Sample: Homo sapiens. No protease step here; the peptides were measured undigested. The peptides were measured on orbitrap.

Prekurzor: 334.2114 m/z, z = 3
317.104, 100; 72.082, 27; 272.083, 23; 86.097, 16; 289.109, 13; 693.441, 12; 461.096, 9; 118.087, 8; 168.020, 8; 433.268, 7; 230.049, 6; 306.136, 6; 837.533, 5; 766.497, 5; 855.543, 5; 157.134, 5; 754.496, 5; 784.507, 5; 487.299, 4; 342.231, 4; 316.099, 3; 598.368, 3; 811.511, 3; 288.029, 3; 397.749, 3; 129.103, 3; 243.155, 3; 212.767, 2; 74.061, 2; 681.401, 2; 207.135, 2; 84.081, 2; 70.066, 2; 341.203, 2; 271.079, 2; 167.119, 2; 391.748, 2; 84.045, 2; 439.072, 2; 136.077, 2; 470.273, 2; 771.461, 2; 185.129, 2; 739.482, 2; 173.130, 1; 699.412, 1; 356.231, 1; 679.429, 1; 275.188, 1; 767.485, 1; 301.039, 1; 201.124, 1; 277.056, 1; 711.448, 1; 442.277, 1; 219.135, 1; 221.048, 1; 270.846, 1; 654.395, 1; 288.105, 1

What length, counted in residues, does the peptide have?
Its length is 9 residues.

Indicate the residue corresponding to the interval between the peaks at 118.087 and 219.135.
Taking the difference yields 101.048, in agreement with threonine (T), residue mass 101.048.

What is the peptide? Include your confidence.
ALREKLATV
Certainty: secure, 99%

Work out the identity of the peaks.
immonium V at 72.082; immonium L/I at 86.097; b6-H2O at 693.441; y1 at 118.087; b8-H2O(2+) at 433.268; a2 at 157.134; b5 at 598.368; immonium T at 74.061; immonium K-NH3 at 84.081; b2-H2O at 167.119; b7(2+) at 391.748; immonium E-H2O at 84.045; b4 at 470.273; b2 at 185.129; b6(2+) at 356.231; y2-H2O at 201.124; b6 at 711.448; b8(2+) at 442.277; y2 at 219.135

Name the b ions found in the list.
b2, b4, b5, b6, b7 and b8.

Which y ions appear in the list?
y1 and y2.

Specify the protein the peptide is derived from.
Zinc finger protein-like 1 (ZFPL1, O95159), residues 117 to 125.

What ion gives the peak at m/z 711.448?
Ion b6 is the peak at m/z 711.448: the first 6 residues (ALREKL), charge 1+.